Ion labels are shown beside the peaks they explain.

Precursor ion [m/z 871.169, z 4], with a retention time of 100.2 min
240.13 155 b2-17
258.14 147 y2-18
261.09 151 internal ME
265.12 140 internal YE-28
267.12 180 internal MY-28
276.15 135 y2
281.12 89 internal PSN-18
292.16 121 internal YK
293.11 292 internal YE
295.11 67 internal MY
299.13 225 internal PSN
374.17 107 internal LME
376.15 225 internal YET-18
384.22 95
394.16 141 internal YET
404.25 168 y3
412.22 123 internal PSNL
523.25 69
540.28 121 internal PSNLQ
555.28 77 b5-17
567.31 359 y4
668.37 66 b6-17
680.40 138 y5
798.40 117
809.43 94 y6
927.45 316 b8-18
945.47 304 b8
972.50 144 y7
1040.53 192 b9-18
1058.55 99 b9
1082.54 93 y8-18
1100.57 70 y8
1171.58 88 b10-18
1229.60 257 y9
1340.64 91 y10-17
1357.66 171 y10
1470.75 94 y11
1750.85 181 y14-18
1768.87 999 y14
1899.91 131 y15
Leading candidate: QKVTDLMEIMYETMPSNLQEQYEIYKEK (secure, 99%)
PTMs: none
Calculated mass: 3480.6503 Da
Matched intensity: 96%
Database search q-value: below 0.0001
Protein: Pyruvate dehydrogenase E1 component subunit alpha (pdhA, A0A0B6ALP0)
Neutral mass: 3480.647 Da
Stretches of unproven order: Q1-E8, M10-T13, P15-N17, E27-K28

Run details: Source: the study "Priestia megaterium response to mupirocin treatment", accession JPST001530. The sample was sourced from Priestia megaterium NBRC 15308 = ATCC 14581. Sample conditions: strain: NBRC 15308 (ATCC 14581). The protein sample was treated with trypsin for digestion. The instrument in this experiment was Q Exactive.